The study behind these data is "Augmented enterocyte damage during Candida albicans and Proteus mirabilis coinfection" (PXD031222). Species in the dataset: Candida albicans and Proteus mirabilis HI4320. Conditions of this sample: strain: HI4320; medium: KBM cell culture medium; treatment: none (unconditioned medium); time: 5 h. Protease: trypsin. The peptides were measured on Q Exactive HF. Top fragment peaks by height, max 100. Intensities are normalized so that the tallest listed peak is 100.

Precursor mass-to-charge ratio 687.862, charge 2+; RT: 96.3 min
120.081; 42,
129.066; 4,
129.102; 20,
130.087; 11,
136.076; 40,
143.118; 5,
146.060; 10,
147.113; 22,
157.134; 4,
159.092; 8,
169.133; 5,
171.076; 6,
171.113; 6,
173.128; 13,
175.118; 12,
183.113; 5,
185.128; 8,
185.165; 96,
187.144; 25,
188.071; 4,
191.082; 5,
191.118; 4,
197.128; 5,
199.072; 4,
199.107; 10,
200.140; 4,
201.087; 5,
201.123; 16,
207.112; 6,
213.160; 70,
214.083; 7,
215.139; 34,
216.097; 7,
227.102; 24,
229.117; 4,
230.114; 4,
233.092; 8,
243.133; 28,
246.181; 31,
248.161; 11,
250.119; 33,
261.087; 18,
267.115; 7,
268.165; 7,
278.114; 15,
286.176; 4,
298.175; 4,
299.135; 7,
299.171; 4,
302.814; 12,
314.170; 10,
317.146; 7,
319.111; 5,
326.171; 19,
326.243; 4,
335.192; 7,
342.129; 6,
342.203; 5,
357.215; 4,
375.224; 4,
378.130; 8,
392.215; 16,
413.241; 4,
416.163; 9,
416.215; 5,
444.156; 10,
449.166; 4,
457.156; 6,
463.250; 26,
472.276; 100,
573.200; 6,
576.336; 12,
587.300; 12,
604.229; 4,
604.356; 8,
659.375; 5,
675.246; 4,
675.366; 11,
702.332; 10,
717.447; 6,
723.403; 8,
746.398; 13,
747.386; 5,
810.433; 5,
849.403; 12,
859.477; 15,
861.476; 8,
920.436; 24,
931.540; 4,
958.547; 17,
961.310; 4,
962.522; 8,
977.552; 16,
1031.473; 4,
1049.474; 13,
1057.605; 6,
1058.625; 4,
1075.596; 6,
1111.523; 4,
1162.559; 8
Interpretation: IVIEAFDDPEVK (prob. 99%)
PTMs: none
Monoisotopic mass: 1373.7078 Da
Share of listed intensity explained: 44%
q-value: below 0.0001
Protein's organism: Proteus mirabilis
Order not shown by the fragments: I1-V2
Assigned peaks:
120.081,immonium F
129.102,y1-H2O
130.087,y1-NH3
147.113,y1
185.165,a2
213.160,b2
246.181,y2
314.170,int IEA
326.171,int PEV
326.243,b3
342.129,int DPE
342.203,int VIE
357.215,y3-H2O
375.224,y3
378.130,int FDD
413.241,int VIEA
449.166,int AFDD
457.156,int DDPE
472.276,y4
587.300,y5
702.332,y6
849.403,y7
920.436,y8
1031.473,y9-H2O
1049.474,y9
1111.523,b10-H2O
1162.559,y10